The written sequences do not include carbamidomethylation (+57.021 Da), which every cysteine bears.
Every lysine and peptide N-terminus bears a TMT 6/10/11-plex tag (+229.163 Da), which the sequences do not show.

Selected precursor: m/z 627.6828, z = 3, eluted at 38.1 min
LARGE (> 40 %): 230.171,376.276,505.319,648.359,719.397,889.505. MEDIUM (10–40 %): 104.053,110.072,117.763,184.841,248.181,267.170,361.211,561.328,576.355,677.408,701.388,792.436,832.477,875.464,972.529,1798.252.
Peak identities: y1 at 376.276 | y2 at 505.319 | y3 at 576.355 | y4 at 677.408 | y5 at 792.436 | b1 at 361.211 | b3 at 561.328 | b4 at 648.359 | b5 at 719.397 | b6 at 832.477 | b7 at 889.505 | y6-H2O at 875.464 | b5-H2O at 701.388 | immonium M at 104.053 | whole tag at 230.171
First choice: MTVSAIGVTDTAEK (99%)
PTMs: only the fixed ones
Formula: C75[13C]8H143N17[15N]2O27S
Monoisotopic mass: 1880.0331 Da
Error: -3.4 ppm
Cleavages seen: 11 of 13
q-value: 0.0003
Protein's organism: Danio rerio
Specificity: one end was not made by the enzyme
Residues whose order the peaks leave open: T2-V3, V8-T9

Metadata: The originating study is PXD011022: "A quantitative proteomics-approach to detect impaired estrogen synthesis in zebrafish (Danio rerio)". The sample analysed here came from Danio rerio. Zebrafish were exposed for 21 days to the aromatase inhibitor fadrozole at 0, 0.1, 1 and 10 µg/L in a fish short-term reproduction assay to link aromatase inhibition with reproductive effects. Liver and gonad proteomes of each sex were quantified by TMT-6plex, with the dose groups and replicates pooled into one multiplexed run per tissue. Recorded for this sample: material: liver; time: 21 days exposure. Enzyme used for proteolysis: trypsin. Mass spectrometer used: Q Exactive.